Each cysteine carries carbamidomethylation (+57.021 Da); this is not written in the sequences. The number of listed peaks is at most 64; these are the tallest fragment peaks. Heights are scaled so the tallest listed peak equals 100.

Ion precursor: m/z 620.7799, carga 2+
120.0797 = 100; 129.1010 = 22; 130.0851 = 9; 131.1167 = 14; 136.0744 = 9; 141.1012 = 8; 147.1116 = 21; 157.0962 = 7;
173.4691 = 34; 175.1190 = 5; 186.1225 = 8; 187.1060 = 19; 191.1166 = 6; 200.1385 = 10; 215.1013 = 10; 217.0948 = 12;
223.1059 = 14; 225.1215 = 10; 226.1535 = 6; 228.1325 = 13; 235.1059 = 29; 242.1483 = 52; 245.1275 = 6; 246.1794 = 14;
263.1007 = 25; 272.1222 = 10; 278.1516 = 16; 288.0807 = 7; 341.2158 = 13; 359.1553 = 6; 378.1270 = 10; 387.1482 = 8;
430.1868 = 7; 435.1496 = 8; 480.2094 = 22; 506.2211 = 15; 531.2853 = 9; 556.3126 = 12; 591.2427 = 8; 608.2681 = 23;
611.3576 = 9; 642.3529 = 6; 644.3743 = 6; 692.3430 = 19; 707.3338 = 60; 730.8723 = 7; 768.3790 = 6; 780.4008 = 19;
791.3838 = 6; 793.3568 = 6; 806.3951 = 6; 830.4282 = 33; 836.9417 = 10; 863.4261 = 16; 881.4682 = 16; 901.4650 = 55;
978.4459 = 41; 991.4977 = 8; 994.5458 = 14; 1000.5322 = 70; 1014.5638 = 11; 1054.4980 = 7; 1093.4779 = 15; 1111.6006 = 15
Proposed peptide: FDDGVVQSDMK
Certainty: very strong
Elemental formula: C52H81N13O20S
Error: +0.9 ppm
Protein: Heat shock cognate 71 kDa protein (ROHU_010736, A0A498LTI4)
Species: Labeo rohita
Stretches of unproven order: S8-D9
Peak annotations: 120.0797 = immonium F, 129.1010 = y1-H2O, 130.0851 = y1-NH3, 147.1116 = y1, 235.1059 = a2, 263.1007 = b2, 272.1222 = internal-DGV, 278.1516 = y2, 288.0807 = internal-DDG, 378.1270 = b3, 387.1482 = internal-DDGV, 435.1496 = b4, 480.2094 = y4, 591.2427 = y5-NH3, 608.2681 = y5, 707.3338 = y6, 806.3951 = y7, 863.4261 = y8, 978.4459 = y9, 1093.4779 = y10
Looks chimeric with: LQVAGEITTGPR [z=2] - 175.1190 = y1, 242.1483 = b2, 341.2158 = b3, 531.2853 = y5, 830.4282 = y8, 901.4650 = y9, 1000.5322 = y10

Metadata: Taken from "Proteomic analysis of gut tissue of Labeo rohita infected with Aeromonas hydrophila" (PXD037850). The sample material stems from Labeo rohita. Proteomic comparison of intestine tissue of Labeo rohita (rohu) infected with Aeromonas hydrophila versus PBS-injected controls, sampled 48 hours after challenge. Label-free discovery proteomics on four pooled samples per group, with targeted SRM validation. Conditions of this sample: material: intestine tissue; treatment: vehicle (PBS injection); time: 48 hours post infection. Peptides were produced with trypsin as the protease. The fragmentation method was HCD, and the measurements were made on Orbitrap Fusion.